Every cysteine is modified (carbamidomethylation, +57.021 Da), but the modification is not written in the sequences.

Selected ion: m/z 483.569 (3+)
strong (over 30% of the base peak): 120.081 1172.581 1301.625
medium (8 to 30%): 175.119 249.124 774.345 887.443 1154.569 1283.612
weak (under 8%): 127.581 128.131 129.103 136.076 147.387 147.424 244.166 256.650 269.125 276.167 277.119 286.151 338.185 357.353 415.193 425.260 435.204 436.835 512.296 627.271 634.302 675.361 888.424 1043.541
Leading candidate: FEERPDYSHLR
Match probability: 0.99
Mods: none; Monoisotopic mass: 1447.6844 Da; Share of listed intensity explained: 91%; Bond coverage: 8 of 10
Peak annotations:
imm(F): 120.081
imm(Y): 136.076
y1: 175.119
a2: 249.124
y4 2+: 256.650
b2: 277.119
int. ER: 286.151
y5 2+: 338.185
int. EER: 415.193
y3: 425.260
y4: 512.296
y5: 675.361
b6: 774.345
y7: 887.443
y8: 1043.541
y9-H2O: 1154.569
y9: 1172.581
y10-H2O: 1283.612
y10: 1301.625

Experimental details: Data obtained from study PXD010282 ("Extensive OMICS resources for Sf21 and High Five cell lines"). The study's record names Spodoptera frugiperda and Trichoplusia ni. Sample conditions: strain: High Five; material: cells; extract: tryptic peptides, high pH reversed-phase prefractionated; method: MaxQuant Andromeda peak list, HCD FTMS. The protease here was trypsin. Fragment m/z values are singly charged equivalents where a charge could be assigned, and as recorded otherwise.